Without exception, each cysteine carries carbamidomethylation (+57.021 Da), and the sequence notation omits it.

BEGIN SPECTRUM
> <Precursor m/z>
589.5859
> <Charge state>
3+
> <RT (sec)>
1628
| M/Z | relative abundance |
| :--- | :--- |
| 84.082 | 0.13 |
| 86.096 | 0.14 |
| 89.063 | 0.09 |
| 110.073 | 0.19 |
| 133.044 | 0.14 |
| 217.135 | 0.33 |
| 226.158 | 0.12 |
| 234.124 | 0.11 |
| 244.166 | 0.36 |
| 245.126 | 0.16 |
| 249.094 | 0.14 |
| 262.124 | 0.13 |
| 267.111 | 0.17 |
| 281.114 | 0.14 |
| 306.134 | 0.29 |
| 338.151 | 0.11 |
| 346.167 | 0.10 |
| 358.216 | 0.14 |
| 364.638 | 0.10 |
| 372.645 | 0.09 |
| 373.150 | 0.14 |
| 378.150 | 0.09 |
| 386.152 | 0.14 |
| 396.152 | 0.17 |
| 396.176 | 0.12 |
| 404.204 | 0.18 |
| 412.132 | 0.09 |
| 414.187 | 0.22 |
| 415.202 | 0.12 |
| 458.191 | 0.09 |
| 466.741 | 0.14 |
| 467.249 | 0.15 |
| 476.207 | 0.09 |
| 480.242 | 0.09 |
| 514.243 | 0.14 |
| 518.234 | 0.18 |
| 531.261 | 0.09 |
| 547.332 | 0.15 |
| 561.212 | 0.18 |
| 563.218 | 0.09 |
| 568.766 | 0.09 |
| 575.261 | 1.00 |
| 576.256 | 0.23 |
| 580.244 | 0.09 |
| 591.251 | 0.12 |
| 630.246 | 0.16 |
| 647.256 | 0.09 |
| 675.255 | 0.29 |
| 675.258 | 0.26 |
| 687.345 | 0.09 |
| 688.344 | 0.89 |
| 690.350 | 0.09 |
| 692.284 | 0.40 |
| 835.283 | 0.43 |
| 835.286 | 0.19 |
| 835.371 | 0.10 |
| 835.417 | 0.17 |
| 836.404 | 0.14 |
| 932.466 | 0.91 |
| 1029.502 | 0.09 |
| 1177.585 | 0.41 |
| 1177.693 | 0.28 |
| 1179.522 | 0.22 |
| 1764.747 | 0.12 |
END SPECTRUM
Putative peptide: HEFM[Oxidation]NCPFLGNCPK, probability 0.99
Modified residues: oxidation on M4
Monoisotopic mass: 1765.7375 Da
Error: -0.9 ppm
Cleavages seen: 10 of 13
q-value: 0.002
Measured neutral mass: 1765.736 Da
Stretches of unproven order: H1-E2, F3-M4, P13-K14
What each peak is: immonium K-NH3 (84.082), immonium L/I (86.096), immonium H (110.073), immonium C(cam) (133.044), PF-CO internal (217.135), y2-H2O (226.158), y2 (244.166), PF internal (245.126), b2-H2O (249.094), b2 (267.111), b4(2+) (281.114), PFL internal (358.216), b3-H2O (396.176), y3 (404.204), y8(2+) (466.741), y8(2+) isotope (467.249), y4 (518.234), b4 (561.212), y5 (575.261), y5 isotope (576.256), a5 (647.256), b5 (675.255), y6 (688.344), b6 (835.286), y7 (835.417), y8 (932.466)

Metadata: Sampled organism(s): Schistosoma haematobium. Sample details: run type: fraction series; strain: Egyptian strain; extract: OFFGEL fraction, trypsin digest; fraction: 13. Protein cleavage by trypsin. These spectra were measured on TripleTOF 5600.